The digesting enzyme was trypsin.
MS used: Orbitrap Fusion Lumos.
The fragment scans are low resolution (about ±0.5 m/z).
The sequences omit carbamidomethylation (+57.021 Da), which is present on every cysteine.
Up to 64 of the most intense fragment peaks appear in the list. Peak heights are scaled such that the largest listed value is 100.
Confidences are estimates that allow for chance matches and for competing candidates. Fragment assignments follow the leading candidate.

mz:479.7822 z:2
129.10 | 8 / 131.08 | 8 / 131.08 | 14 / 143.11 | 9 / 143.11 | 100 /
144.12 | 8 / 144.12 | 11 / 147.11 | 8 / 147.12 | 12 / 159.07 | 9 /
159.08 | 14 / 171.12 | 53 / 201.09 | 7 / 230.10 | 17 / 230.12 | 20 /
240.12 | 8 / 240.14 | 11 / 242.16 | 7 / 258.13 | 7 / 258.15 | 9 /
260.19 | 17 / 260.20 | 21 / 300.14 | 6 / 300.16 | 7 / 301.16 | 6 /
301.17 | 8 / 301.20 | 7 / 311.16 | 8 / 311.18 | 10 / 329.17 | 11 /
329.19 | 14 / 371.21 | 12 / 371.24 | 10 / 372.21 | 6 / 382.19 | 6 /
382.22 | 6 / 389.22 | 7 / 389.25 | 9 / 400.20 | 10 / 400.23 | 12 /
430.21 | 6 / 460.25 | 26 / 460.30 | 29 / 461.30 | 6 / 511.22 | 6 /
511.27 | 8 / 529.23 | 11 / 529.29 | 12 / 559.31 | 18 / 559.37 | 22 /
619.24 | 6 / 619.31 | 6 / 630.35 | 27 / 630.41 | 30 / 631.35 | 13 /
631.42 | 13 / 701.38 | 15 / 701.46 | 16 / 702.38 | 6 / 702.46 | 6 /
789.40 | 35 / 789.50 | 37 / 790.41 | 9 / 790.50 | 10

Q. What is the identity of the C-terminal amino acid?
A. That is lysine (K).

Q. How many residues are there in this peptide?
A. It has 10 residues.

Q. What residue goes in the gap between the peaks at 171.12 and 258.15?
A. The residue mass of serine (S) is 87.03, which matches the gap of 87.03.

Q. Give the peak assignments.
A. 129.10 (y1-H2O), 143.11 (a2), 147.12 (y1), 171.12 (b2), 230.12 (a3), 240.14 (b3-H2O), 242.16 (y2-H2O), 258.15 (b3), 260.20 (y2), 301.17 (a4), 311.18 (b4-H2O), 329.19 (b4), 371.21 (y3-H2O), 382.22 (b5-H2O), 389.25 (y3), 400.23 (b5), 460.30 (y4), 461.30 (y4 13C), 559.37 (y5), 630.41 (y6), 631.35 (y6 13C), 701.46 (y7), 702.38 (y7 13C)

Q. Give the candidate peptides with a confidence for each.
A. AVSAAVAELK 99%

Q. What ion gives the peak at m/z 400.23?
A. The peak at m/z 400.23 comes from b5, that is, the first 5 residues (AVSAA), charge 1+.

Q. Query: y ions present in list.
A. y1, y2, y3, y4, y5, y6 and y7.

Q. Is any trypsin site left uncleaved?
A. There are none.

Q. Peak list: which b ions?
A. b2, b3, b4 and b5.